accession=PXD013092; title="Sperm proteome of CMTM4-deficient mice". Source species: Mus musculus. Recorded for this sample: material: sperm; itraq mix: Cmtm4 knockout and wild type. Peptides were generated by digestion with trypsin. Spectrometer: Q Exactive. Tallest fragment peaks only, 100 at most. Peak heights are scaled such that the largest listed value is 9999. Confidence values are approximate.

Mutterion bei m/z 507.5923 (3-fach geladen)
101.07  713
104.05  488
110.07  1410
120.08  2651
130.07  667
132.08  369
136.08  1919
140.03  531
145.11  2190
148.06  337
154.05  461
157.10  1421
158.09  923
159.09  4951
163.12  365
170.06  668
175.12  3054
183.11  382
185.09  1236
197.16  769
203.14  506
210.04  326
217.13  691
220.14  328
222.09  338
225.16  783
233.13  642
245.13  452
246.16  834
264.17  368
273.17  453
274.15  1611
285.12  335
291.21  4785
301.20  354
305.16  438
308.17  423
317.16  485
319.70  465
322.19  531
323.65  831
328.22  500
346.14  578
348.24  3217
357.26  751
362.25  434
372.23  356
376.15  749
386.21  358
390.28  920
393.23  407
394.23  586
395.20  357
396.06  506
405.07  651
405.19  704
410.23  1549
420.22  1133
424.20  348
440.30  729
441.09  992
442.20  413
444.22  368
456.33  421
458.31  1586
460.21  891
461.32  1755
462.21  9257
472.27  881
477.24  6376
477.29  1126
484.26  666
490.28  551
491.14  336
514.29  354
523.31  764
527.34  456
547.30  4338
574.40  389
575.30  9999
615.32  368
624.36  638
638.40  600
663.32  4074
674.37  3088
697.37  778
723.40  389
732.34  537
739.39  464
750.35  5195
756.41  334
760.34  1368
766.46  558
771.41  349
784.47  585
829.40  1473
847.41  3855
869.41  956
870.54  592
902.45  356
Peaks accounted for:
175.12	y1
420.22	y4
477.24	y5
663.32	y6
750.35	y7
847.41	y8
424.20	y8²⁺
274.15	b1
405.19	b2
462.21	b3
575.30	b4
674.37	b5
771.41	b6
158.09	y1-NH3
245.13	y2-NH3
460.21	y5-NH3
323.65	y6-NH3²⁺
732.34	y7-H2O
829.40	y8-H2O
246.16	a1
547.30	a4
157.10	internal-PS-CO
185.09	internal-PS
104.05	imm. M
159.09	imm. W
145.11	cleaved tag
Match: [iTRAQ4plex]-EMGIVPSWGGTSR
Certainty: confident
Formula: C63[13C]3H105N18[15N]O20S
Precursor mass error: -1.6 ppm
Matched intensity: 56%
Backbone bonds with an ion: 10 of 12
Organism: Mus musculus
Observed mass: 1519.755 Da
Residues the ladder does not order: G10-S12